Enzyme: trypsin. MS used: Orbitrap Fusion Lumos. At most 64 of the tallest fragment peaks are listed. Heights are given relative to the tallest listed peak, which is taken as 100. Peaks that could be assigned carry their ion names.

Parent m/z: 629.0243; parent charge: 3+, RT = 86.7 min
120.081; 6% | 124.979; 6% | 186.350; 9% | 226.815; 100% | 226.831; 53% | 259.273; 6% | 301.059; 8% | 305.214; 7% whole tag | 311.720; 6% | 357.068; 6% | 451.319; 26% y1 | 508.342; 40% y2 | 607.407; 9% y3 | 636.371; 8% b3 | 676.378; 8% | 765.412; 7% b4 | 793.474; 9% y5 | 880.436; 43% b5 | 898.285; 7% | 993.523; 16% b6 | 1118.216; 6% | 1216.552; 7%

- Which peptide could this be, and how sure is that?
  {"[TMTpro]-SMIQ[Deamidated]DLVGEVGK[TMTpro]": "99%"}

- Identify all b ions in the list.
  b3, b4, b5 and b6.

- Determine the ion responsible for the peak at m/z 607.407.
  The m/z 607.407 peak is y3, meaning the last 3 residues (VGK), charge 1+.

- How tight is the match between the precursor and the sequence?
  The m/z calculates to 629.0247, so the error is -0.7 ppm.

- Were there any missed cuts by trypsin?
  None present.